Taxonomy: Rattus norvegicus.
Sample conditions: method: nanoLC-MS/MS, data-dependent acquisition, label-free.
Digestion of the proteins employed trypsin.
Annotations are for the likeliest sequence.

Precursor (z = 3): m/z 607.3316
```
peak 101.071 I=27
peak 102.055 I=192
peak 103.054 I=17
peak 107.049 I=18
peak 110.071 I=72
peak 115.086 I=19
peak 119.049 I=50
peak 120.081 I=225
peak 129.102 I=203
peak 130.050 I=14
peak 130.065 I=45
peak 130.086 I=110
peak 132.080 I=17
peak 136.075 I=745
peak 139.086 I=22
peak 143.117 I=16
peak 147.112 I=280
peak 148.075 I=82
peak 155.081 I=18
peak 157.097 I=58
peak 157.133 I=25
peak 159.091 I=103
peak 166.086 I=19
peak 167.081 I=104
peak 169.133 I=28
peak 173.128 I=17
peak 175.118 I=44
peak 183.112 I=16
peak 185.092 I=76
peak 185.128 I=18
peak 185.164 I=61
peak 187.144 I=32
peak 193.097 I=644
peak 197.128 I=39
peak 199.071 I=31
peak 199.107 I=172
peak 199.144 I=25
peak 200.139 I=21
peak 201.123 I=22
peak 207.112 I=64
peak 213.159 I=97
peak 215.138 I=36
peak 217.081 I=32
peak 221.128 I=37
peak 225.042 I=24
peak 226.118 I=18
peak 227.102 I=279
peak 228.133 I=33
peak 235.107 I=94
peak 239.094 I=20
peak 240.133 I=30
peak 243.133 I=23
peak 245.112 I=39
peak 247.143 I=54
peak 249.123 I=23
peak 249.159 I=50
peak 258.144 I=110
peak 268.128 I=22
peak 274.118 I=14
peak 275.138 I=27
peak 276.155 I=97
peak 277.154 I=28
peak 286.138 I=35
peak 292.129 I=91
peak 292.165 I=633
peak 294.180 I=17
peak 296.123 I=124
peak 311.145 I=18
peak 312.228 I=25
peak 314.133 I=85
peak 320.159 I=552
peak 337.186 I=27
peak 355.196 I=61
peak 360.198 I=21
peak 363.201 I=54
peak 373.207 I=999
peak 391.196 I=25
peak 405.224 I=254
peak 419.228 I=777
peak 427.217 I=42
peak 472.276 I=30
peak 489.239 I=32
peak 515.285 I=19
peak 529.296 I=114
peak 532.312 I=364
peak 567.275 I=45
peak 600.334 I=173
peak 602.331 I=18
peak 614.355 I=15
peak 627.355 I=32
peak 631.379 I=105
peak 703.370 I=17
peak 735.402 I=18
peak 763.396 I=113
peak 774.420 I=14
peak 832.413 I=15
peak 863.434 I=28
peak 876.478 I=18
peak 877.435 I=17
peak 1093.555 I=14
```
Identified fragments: 147.112 [y1], 276.155 [y2], 373.207 [y3], 472.276 [y4], 529.296 [y5], 600.334 [y6], 763.396 [y7], 876.478 [y8], 320.159 [b2], 419.228 [b3], 532.312 [b4], 631.379 [b5], 129.102 [y1-H2O], 130.086 [y1-NH3], 258.144 [y2-H2O], 355.196 [y3-H2O], 193.097 [a1], 292.165 [a2], 157.097 [internal GV], 167.081 [internal PS-H2O], 169.133 [internal VP-CO], 185.092 [internal PS], 185.164 [internal VL-CO], 197.128 [internal VP], 199.071 [internal SE-H2O], 199.107 [internal PE-CO], 199.144 [internal VV], 207.112 [internal YA-CO], 213.159 [internal VL], 215.138 [internal EL-CO], 217.081 [internal SE], 227.102 [internal PE], 228.133 [internal AGV], 235.107 [internal YA], 243.133 [internal EL], 249.159 [internal LY-CO], 277.154 [internal LY], 292.129 [internal YAG], 296.123 [internal PSE-H2O], 312.228 [internal VVL], 314.133 [internal PSE], 391.196 [internal YAGV], 427.217 [internal PSEL], 102.055 [imm(E)], 136.075 [imm(Y)]
Sequence: [+57.0215]-YVVLVPSELYAGVPEK
Estimated confidence: likely
Precursor neutral mass: 1818.973 Da